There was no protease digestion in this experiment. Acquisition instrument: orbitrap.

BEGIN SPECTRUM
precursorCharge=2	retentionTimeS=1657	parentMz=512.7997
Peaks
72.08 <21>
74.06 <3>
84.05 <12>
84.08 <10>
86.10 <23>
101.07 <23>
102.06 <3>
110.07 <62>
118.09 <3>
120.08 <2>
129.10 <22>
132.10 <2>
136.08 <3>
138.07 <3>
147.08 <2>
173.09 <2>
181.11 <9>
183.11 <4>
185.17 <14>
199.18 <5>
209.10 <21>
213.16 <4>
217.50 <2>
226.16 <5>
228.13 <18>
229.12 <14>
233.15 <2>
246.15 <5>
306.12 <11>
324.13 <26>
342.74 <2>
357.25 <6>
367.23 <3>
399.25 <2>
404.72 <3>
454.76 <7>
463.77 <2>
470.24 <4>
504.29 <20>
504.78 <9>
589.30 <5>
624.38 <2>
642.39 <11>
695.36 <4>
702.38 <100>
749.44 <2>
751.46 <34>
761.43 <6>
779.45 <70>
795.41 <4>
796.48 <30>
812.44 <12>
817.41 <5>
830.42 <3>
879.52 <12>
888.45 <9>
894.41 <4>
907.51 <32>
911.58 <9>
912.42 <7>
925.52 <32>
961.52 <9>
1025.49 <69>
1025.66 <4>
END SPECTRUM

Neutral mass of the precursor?
1023.585 Da, where the mass equals 2 times (m/z − 1.00728).

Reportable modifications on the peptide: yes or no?
No, there is none to report.

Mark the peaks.
118.09,y1
246.15,y2
470.24,y4
812.44,y7
925.52,y8
213.16,b2
642.39,b6
779.45,b7
907.51,b8
228.13,y2-H2O
229.12,y2-NH3
795.41,y7-NH3
185.17,a2
751.46,a7
879.52,a8
72.08,immonium V
84.05,immonium Q-NH3
86.10,immonium L/I
101.07,immonium Q
110.07,immonium H

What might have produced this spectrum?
{"VLSRVSHQV": "very strong"}